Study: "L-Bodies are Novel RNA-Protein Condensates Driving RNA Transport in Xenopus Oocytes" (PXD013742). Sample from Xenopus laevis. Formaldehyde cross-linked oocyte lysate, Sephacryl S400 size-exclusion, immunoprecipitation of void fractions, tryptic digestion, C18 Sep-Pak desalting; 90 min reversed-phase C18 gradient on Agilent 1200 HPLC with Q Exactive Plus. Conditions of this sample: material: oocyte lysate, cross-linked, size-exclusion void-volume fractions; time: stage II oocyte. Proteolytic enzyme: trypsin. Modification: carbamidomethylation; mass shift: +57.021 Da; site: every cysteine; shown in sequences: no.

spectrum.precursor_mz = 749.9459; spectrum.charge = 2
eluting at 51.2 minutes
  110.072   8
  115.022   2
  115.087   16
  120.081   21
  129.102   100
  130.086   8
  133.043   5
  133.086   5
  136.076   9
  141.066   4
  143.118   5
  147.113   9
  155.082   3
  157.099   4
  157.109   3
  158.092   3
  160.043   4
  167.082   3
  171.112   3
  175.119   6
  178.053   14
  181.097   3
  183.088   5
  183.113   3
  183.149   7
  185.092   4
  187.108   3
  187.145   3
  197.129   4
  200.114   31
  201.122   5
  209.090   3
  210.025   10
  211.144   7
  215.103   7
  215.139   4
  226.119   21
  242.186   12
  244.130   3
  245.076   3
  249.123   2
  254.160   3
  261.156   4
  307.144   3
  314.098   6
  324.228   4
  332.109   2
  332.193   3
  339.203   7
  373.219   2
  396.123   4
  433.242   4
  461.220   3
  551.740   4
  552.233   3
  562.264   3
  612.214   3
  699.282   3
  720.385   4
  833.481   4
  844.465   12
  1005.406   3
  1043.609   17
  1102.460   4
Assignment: VDLKPLLSSLTANK
Estimated confidence: good
Mods: none | Chemical formula: C67H119N17O21 | Precursor mass error: +0.4 ppm | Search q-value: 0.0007 | Neutral mass: 1497.877 Da
Identified fragments:
129.102 y1-H2O
130.086 y1-NH3
147.113 y1
187.108 a2
215.103 b2
244.130 y2-NH3
261.156 y2
332.193 y3
433.242 y4
720.385 y7
833.481 y8
1043.609 y10